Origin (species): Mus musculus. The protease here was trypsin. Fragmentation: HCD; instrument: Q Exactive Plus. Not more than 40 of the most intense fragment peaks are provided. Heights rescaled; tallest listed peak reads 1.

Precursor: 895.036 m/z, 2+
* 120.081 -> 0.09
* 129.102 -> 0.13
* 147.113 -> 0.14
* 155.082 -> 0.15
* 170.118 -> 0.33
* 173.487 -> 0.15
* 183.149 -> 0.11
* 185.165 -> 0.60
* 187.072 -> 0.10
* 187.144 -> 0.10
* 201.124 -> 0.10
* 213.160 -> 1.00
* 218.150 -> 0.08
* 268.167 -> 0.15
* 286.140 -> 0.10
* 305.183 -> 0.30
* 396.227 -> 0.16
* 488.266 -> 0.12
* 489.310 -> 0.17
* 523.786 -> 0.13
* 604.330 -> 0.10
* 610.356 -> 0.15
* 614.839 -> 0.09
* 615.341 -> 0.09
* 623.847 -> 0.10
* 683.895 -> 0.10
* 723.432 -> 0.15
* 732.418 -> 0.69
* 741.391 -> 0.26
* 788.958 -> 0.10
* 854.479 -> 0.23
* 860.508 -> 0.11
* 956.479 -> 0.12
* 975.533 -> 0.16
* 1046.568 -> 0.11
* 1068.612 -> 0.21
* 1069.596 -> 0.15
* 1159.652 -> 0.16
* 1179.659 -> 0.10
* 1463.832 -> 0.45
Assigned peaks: 147.113 -> y1+ +K; 218.150 -> y2+ +A; 305.183 -> y3+ +S; 489.310 -> y5+ +AL; 604.330 -> y6+ +D; 741.391 -> y7+ +H; 854.479 -> y8+ +L; 1068.612 -> y9+ +K[hydroxyisobutyryl]; 683.895 -> y12++ +GLQ; 1463.832 -> y13+ +P; 732.418 -> y13++; 788.958 -> y14++ +L; 213.160 -> b2+ +VL; 129.102 -> y1-H2O+; 201.124 -> y2-NH3+; 1179.659 -> y10-NH3+; 185.165 -> a2+; 155.082 -> internal PG; 187.072 -> internal DA; 268.167 -> internal LPG; 396.227 -> internal PGLQ; 610.356 -> internal PGLQK[hydroxyisobutyryl]
Call: VLLPGLQK[hydroxyisobutyryl]LHDALSAK
Probability correct: 90%
Elemental formula: C82H141N21O23; Theoretical neutral mass: 1788.0509 Da; Protein's organism: Mus musculus; Residues the ladder does not order: V1-L2, G5-Q7, A12-L13